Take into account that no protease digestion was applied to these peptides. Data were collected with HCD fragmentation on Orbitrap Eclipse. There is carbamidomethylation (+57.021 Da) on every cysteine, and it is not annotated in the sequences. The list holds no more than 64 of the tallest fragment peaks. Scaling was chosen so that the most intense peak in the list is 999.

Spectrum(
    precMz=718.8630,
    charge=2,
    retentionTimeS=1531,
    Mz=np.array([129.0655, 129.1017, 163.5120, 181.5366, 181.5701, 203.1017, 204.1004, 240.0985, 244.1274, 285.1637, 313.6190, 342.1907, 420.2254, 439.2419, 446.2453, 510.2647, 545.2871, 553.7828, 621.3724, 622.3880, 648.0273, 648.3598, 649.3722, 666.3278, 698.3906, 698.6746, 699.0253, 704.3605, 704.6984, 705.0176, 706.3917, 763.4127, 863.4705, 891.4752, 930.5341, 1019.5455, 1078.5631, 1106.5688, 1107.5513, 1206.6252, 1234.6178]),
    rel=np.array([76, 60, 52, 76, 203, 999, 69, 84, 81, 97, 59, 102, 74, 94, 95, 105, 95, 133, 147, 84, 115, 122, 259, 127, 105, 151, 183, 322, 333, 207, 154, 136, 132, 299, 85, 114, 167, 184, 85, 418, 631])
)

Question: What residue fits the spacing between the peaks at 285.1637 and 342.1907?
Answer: Subtraction gives 57.0270, which matches the residue mass of glycine (G) (57.0215).

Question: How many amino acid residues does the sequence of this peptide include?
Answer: A total of 14 residues.

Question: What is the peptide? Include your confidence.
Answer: RQGPPLGGQQSQPS
Confidence in the match: near certain
Next best: none found

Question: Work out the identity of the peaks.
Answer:
  203.10 y2
  285.16 b2
  342.19 b3
  439.24 b4
  446.25 b9++
  510.26 b10++
  553.78 b11++
  649.37 b6
  666.33 b13++
  706.39 b7
  763.41 b8
  891.48 b9
  1019.55 b10
  1078.56 a11
  1106.57 b11
  1206.63 a12
  1234.62 b12